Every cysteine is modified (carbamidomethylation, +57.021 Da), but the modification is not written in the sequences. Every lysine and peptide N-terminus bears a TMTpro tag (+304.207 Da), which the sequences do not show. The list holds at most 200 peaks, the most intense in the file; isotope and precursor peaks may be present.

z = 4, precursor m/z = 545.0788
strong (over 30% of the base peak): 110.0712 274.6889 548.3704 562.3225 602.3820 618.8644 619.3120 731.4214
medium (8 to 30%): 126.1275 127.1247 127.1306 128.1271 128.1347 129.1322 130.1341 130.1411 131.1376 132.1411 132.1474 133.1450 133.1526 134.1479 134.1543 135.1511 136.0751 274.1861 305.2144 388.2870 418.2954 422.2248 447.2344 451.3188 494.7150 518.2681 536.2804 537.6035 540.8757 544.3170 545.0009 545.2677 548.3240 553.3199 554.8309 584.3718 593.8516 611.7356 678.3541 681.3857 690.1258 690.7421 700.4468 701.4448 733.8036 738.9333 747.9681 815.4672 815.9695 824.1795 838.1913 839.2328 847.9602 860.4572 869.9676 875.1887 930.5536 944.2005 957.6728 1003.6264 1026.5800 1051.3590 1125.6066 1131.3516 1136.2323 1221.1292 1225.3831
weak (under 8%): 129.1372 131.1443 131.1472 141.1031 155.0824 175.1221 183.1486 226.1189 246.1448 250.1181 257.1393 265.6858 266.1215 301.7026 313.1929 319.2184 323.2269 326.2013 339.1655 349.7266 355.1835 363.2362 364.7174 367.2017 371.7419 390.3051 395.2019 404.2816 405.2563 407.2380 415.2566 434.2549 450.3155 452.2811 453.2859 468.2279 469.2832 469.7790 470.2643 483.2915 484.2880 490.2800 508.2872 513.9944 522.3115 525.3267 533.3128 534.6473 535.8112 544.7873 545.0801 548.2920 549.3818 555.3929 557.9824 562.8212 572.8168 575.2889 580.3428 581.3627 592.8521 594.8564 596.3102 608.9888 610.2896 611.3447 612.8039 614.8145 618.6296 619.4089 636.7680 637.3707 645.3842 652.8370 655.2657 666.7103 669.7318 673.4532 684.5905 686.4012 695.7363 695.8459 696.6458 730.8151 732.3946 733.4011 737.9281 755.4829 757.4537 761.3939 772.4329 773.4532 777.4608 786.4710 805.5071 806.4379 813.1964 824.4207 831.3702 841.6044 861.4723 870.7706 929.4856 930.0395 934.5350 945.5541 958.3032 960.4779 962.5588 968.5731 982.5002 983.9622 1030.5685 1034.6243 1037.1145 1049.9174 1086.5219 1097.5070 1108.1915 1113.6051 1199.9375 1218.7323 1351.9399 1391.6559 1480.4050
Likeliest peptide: LPSVPSTHLPAGPAPK
Assignment confidence: very high
Next best: n/a
Chemical formula: C88[13C]14H167N21[15N]4O26
Theoretical neutral mass: 2176.2865 Da
Mass error: -0.2 ppm
Intensity explained: 40%
Bonds covered: 9 of 15
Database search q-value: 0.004
Organism: Homo sapiens
Order not shown by the fragments: P2-S3, P5-H8, P10-G12
Annotated peaks:
* 548.3704 = y2+
* 110.0712 = imm(H)
* 562.3225 = b8++
* 618.8644 = b9++
* 602.3820 = b3+
* 731.4214 = b12++
* 274.6889 = y2++
* 418.2954 = b1+
* 451.3188 = y1+
* 553.3199 = b8-H2O++
* 134.1479 = reporter ion
* 701.4448 = b4+
* 130.1411 = reporter ion
* 128.1271 = reporter ion
* 132.1411 = reporter ion
* 126.1275 = reporter ion
* 133.1526 = reporter ion
* 128.1347 = reporter ion
* 815.4672 = b14++
* 305.2144 = tag ion
* 131.1376 = reporter ion
* 132.1474 = reporter ion
* 129.1322 = reporter ion
* 127.1247 = reporter ion
* 738.9333 = y12++
* 584.3718 = b3-H2O+
* 135.1511 = reporter ion
* 130.1341 = reporter ion
* 127.1306 = reporter ion
* 133.1450 = reporter ion
* 815.9695 = b14++ M+1
* 134.1543 = reporter ion
* 536.2804 = internal-PSTHL
* 681.3857 = y11-H2O++
* 968.5731 = b7-H2O+
* 545.0801 = precursor++++
* 131.1443 = reporter ion
* 129.1372 = reporter ion
* 619.4089 = y3+
* 226.1189 = internal-PAG
* 390.3051 = a1+
* 673.4532 = a4+
* 562.8212 = b8++ M+1
* 131.1472 = reporter ion

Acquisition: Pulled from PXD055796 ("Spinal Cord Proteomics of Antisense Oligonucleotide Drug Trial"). Sample: Homo sapiens. Conditions of this sample: run type: fraction series; material: spinal cord tissue; extract: high-pH reversed-phase peptide fraction; fraction: 24. Cleaved with trypsin. Spectra were acquired by HCD fragmentation; the instrument was Orbitrap Astral.